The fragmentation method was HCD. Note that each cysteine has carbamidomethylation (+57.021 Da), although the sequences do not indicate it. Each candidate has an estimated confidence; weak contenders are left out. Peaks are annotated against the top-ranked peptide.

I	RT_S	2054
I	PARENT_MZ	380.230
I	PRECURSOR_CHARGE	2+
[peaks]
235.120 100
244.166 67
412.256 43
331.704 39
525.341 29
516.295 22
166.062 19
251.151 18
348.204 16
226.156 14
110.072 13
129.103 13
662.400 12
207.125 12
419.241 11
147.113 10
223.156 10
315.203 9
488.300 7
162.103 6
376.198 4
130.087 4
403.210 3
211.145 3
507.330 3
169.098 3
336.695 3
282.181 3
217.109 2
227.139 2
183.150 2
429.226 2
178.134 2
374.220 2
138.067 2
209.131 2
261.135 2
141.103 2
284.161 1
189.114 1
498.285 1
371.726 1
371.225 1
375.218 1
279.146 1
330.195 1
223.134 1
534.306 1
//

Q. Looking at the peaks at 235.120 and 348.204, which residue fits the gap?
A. Gap of 113.084 observed, consistent with residue mass 113.084 for leucine or isoleucine (L/I).

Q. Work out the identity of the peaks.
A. imm(H) = 110.07, y(1)-H2O = 129.10, y(1)-NH3 = 130.09, int. PA-CO = 141.10, y(1) = 147.11, int. PA = 169.10, int. LP-CO = 183.15, a(2) = 207.13, int. LP = 211.15, b(2)-H2O = 217.11, b(4)^2 = 223.13, int. HL-CO = 223.16, y(2)-H2O = 226.16, y(2)-NH3 = 227.14, b(2) = 235.12, y(2) = 244.17, int. HL = 251.15, int. LPA = 282.18, y(3) = 315.20, b(3)-H2O = 330.20, y(6)^2 = 331.70, b(3) = 348.20, p-H2O^2 = 371.23, y(4) = 412.26, int. HLPA = 419.24, a(5) = 488.30, b(5)-H2O = 498.29, b(5) = 516.30, y(5) = 525.34, y(6) = 662.40

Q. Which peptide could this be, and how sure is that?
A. PHLPAPK
How sure: 0.99

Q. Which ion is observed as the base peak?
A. The peak at m/z 235.120 comes from b(2), that is, the first 2 residues (PH), charge 1+.

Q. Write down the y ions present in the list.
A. y1, y2, y3, y4, y5 and y6.

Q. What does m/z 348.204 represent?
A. The ion b(3) gives the peak at m/z 348.204; it corresponds to the first 3 residues (PHL), charge 1+.